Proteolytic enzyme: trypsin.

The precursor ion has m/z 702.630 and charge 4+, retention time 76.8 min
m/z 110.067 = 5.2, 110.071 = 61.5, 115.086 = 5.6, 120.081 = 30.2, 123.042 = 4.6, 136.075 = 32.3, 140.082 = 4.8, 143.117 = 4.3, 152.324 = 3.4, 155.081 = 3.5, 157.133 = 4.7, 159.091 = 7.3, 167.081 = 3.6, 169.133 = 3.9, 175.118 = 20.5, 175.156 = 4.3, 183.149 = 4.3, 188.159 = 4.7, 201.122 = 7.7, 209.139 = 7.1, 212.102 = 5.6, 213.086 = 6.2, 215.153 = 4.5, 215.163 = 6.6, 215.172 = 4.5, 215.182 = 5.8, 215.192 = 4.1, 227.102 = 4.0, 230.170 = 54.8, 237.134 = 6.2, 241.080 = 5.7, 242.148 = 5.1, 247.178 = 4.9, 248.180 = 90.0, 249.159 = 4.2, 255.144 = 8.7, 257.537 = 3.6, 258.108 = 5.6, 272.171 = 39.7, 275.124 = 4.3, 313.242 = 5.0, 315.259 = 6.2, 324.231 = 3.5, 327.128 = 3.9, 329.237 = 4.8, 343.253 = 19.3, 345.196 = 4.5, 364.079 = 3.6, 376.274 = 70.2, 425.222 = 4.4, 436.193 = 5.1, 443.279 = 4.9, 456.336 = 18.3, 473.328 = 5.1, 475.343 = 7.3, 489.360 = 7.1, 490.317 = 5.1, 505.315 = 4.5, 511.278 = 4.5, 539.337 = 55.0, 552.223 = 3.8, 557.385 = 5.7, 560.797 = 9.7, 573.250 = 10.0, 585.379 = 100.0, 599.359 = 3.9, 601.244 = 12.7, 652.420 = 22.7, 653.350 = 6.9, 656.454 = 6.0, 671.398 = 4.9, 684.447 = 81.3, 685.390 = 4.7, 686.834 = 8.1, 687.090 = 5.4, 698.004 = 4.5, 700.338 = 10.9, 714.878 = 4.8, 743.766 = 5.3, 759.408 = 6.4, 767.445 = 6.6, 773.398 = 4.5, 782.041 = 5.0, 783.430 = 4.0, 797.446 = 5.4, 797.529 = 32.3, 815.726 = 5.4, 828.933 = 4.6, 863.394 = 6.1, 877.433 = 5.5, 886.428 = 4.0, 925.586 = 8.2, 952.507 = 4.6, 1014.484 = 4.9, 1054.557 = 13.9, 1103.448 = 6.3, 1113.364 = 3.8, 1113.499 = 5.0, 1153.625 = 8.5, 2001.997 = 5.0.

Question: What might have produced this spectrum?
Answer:
#1 (tmt)-ILEVLQEPDNHHVSAEDLYK(tmt) (0.99)

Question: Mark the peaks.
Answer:
mz,ion
376.274,y(1)
539.337,y(2)
652.420,y(3)
767.445,y(4)
1054.557,y(7)
1153.625,y(8)
877.433,y(13) 2+
343.253,b(1)
456.336,b(2)
585.379,b(3)
684.447,b(4)
797.529,b(5)
925.586,b(6)
759.408,b(11) 2+
315.259,a(1)
557.385,a(3)
656.454,a(4)
209.139,internal HV-CO
213.086,internal PD
227.102,internal EP
237.134,internal HV
242.148,internal LQ
258.108,internal QE
275.124,internal HH
327.128,internal PDN
601.244,internal PDNHH
110.071,immonium H
136.075,immonium Y
230.170,whole tag

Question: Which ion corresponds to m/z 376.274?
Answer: Identity of m/z 376.274: y(1) - the last residue (K), charge 1+.

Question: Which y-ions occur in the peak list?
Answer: y1, y2, y3, y4, y7, y8 and y13.

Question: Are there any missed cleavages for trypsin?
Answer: Missed cleavages: none.